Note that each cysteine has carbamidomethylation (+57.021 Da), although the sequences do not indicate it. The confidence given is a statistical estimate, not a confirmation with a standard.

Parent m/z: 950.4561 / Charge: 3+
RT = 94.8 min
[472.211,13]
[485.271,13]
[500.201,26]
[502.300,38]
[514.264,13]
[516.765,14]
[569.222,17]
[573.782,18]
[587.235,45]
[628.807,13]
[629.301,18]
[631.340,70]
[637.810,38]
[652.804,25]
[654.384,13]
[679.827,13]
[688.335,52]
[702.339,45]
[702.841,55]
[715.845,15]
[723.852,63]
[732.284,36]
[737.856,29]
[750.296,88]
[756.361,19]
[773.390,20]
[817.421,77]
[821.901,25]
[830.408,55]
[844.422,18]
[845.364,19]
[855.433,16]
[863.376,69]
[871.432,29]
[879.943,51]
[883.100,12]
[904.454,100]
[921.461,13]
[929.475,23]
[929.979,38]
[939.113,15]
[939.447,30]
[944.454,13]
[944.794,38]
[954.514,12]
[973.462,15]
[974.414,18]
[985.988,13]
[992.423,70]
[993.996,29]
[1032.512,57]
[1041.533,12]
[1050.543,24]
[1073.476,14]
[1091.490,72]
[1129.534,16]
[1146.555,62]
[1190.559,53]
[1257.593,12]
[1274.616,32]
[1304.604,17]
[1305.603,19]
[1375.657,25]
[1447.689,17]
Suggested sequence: ADDPTSYLEVVNVATQNQSWEDLVR [very strong]
Modified residues: none | Formula: C123H189N33O45 | Theoretical neutral mass: 2848.3515 Da | Share of listed intensity explained: 81% | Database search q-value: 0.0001 | Order not fixed by the main ion series: A1-T5, D22-R25
Assigned peaks: [(485.27, "y4-NH3"), (500.20, "b5"), (502.30, "y4"), (516.77, "y8++"), (569.22, "b6-H2O"), (573.78, "y9++"), (587.24, "b6"), (628.81, "y10-H2O++"), (629.30, "y10-NH3++"), (631.34, "y5"), (637.81, "y10++"), (679.83, "y11-NH3++"), (688.34, "y11++"), (723.85, "y12++"), (732.28, "b7-H2O"), (750.30, "b7"), (773.39, "y13++"), (817.42, "y6"), (821.90, "y14-NH3++"), (830.41, "y14++"), (845.36, "b8-H2O"), (863.38, "b8"), (871.43, "y15-NH3++"), (879.94, "y15++"), (904.45, "y7"), (929.48, "y16++"), (929.98, "y16++ iso1"), (944.45, "precursor-H2O+++"), (944.79, "precursor-H2O+++ iso1"), (974.41, "b9-H2O"), (992.42, "b9"), (994.00, "y17++"), (1032.51, "y8"), (1041.53, "y18-H2O++"), (1050.54, "y18++"), (1073.48, "b10-H2O"), (1091.49, "b10"), (1129.53, "y9-NH3"), (1146.56, "y9"), (1190.56, "b11"), (1257.59, "y10-NH3"), (1274.62, "y10"), (1304.60, "b12"), (1305.60, "b12 iso1"), (1375.66, "y11")]

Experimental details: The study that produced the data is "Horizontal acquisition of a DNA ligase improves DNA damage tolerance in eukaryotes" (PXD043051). Organism: Adineta vaga. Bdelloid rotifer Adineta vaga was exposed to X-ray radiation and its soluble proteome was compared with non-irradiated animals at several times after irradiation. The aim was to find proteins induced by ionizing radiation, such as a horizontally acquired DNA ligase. Sample conditions: material: whole animal soluble protein extract. The proteins had been digested by trypsin. Recorded on timsTOF Pro.